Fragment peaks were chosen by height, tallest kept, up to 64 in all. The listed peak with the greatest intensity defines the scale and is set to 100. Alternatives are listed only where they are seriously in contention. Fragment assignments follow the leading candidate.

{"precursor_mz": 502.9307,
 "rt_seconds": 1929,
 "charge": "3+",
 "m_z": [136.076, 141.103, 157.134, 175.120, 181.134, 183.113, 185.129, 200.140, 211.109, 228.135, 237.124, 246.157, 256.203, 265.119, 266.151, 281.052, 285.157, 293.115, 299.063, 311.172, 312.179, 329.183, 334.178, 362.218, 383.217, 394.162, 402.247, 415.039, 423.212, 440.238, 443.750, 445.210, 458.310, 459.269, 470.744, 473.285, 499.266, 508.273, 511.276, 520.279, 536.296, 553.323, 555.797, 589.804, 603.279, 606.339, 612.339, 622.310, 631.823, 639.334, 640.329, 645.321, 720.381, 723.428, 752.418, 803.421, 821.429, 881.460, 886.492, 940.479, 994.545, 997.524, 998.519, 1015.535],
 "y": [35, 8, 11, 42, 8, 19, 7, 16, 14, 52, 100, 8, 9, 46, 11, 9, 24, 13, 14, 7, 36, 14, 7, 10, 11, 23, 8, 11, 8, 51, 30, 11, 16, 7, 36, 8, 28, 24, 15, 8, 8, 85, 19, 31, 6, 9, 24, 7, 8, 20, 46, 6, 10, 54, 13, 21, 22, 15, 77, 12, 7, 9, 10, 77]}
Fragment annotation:
- 136.08: imm Y
- 175.12: y1
- 200.14: a2
- 211.11: b2-NH3
- 228.14: b2
- 237.12: internal-TY-CO
- 265.12: internal-TY
- 293.12: internal-YE
- 311.17: b3-H2O
- 312.18: y2
- 329.18: b3
- 334.18: internal-YK[Acetyl]
- 362.22: y5^2
- 394.16: internal-TYE
- 423.21: y3-NH3
- 440.24: y3
- 443.75: y6^2
- 499.27: y7-H2O^2
- 508.27: y7^2
- 536.30: y4-NH3
- 553.32: y4
- 589.80: y8^2
- 603.28: b5-H2O
- 640.33: y9^2
- 723.43: y5
- 886.49: y6
- 997.52: y7-H2O
- 998.52: y7-H2O+i
- 1015.54: y7
What it could be:
#1 GK[Acetyl]TYEYK[Acetyl]LQHR | 85%
Theoretical neutral mass: 1505.7627 Da | Error: +5.0 ppm | Explained intensity: 68% | From protein: FACT complex subunit POB3 (POB3, Q04636) | Position in protein: 270-280

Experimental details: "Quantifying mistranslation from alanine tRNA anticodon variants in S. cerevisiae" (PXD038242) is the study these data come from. Species: Saccharomyces cerevisiae. The sample: material: cells; medium: medium lacking leucine and uracil. Proteolysis: trypsin. Fragment spectra were generated by HCD and measured on Orbitrap Eclipse.